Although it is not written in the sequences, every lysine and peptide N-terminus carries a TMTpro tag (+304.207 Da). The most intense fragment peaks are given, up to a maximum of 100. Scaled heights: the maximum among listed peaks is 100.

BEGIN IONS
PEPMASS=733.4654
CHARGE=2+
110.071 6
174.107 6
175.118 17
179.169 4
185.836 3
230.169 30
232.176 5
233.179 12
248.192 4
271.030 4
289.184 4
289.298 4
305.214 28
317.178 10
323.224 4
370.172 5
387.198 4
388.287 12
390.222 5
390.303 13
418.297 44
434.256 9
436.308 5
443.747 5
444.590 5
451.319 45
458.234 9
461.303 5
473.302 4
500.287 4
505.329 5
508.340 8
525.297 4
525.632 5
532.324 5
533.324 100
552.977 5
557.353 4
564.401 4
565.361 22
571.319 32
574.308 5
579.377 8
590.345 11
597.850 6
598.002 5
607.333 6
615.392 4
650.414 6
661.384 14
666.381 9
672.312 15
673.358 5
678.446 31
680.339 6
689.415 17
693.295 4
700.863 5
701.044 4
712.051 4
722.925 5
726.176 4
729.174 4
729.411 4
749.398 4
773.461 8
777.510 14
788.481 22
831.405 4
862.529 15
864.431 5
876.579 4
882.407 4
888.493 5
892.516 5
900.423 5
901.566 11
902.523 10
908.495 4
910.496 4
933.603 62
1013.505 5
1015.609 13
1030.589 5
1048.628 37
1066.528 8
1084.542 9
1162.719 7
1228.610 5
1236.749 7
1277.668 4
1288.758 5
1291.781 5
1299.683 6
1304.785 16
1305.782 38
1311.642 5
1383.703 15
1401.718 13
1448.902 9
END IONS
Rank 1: LN[Deamidated]GVVLNK
Certainty: high
Formula: C54[13C]14H118N12[15N]4O18; Calculated mass: 1464.9161 Da; Cleavages seen: 7 of 7; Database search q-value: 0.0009; Organism: Mus musculus; Neutral mass: 1464.916 Da
Matched peaks: {"y1 +K": 451.319, "y2 +N": 565.361, "y3 +L": 678.446, "y4 +V": 777.510, "y5 +V": 876.579, "y6 +G": 933.603, "y7 +N[Deamidated]": 1048.628, "b1 +L": 418.297, "b2 +N[Deamidated]": 533.324, "b3 +G": 590.345, "b4 +V": 689.415, "b5 +V": 788.481, "b6 +L": 901.566, "b7 +N": 1015.609, "a1": 390.303, "a2": 505.329, "tag ion": 305.214}

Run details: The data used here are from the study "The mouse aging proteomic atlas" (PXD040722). Species of origin: Mus musculus. Recorded for this sample: strain: C57BL/6J; genotype: wild type; mixed in run: ages 6, 15, 24 and 30 months. The peptides come from proteins digested with trypsin. The instrument used was Orbitrap Fusion Lumos.